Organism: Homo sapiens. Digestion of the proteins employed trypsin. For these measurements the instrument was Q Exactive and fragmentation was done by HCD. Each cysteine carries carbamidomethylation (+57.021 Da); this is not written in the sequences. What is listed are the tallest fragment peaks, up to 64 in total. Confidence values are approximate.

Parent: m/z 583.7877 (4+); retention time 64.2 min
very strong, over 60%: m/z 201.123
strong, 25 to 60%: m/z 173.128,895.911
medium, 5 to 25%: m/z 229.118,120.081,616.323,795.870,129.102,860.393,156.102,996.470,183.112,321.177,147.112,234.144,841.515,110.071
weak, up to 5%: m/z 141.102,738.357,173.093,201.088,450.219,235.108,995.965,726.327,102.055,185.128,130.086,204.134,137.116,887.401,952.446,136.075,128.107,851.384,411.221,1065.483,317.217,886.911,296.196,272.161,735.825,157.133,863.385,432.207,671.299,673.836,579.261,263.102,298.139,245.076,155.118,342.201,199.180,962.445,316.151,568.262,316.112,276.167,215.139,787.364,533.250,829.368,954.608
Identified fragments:
* 147.11 = y_1 +K
* 234.14 = y_2 +S
* 321.18 = y_3 +S
* 450.22 = y_4 +E
* 579.26 = y_5 +E
* 726.33 = y_6 +F
* 863.39 = y_7 +H
* 616.32 = y_10(2+) +LRV
* 411.22 = y_10(3+)
* 673.84 = y_11(2+) +D
* 738.36 = y_12(2+) +E
* 795.87 = y_13(2+) +D
* 860.39 = y_14(2+) +E
* 895.91 = y_15(2+) +A
* 952.45 = y_16(2+) +I
* 995.97 = y_17(2+) +S
* 229.12 = b_2 +DI
* 342.20 = b_3 +I
* 129.10 = y_1-H2O
* 130.09 = y_1-NH3
* 432.21 = y_4-H2O
* 787.36 = y_13-NH3(2+)
* 851.38 = y_14-H2O(2+)
* 886.91 = y_15-H2O(2+)
* 887.40 = y_15-NH3(2+)
* 201.12 = a_2
* 157.13 = int(IA-CO)
* 173.09 = int(AE-CO)
* 185.13 = int(IA)
* 201.09 = int(AE)
* 245.08 = int(ED)
* 272.16 = int(SIA)
* 316.11 = int(AED)
* 102.06 = E immonium
* 110.07 = H immonium
* 120.08 = F immonium
* 996.47 = y_17(2+) iso1
Peptide call: DIISIAEDEDLRVHFEESSK - 99%
Modifications: none
Calculated monoisotopic mass: 2331.1230 Da
Backbone bonds with an ion: 16 of 19
Organism: Homo sapiens
Precursor neutral mass: 2331.122 Da